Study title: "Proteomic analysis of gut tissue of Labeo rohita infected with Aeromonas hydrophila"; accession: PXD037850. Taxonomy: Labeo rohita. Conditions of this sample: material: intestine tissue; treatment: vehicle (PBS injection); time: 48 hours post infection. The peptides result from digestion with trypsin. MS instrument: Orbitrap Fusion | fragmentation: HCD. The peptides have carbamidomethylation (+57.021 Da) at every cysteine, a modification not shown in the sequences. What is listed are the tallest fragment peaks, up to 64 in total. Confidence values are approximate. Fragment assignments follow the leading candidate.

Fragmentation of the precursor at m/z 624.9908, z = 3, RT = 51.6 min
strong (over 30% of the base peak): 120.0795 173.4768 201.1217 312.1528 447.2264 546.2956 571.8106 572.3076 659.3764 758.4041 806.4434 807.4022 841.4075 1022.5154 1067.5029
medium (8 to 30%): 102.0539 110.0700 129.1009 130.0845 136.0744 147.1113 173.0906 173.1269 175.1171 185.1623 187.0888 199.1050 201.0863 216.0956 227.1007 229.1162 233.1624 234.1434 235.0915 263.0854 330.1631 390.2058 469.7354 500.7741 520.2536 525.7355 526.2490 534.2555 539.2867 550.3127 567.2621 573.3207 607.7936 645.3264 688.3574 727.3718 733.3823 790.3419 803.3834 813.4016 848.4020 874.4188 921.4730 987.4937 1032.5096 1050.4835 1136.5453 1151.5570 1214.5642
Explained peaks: 175.1171 y_1, 390.2058 y_4, 447.2264 y_5, 546.2956 y_6, 659.3764 y_7, 806.4434 y_8, 539.2867 b_5, 727.3718 b_7, 841.4075 b_8, 469.7354 b_9^2, 1067.5029 b_10, 534.2555 b_10^2, 1214.5642 b_11, 607.7936 b_11^2, 312.1528 b_6-NH3^2, 1050.4835 b_10-NH3, 525.7355 b_10-NH3^2, 216.0956 int(GAS), 330.1631 int(EVT), 102.0539 Imm-E, 120.0795 Imm-F
Candidates, best first:
1) RPGEVTSNPEFIVGGASR, probability 99%
PTMs: none; Elemental formula: C80H129N25O27; Theoretical neutral mass: 1871.9490 Da; Mass error: +0.9 ppm; Share of listed intensity explained: 44%; Bonds covered: 10 of 17; Protein match: Calpain-2 catalytic subunit-like protein (ROHU_009303, A0A498MZM9); Position in protein: 77-94; Observed mass: 1871.951 Da; Residues the ladder does not order: R1-V5, T6-S7, G15-S17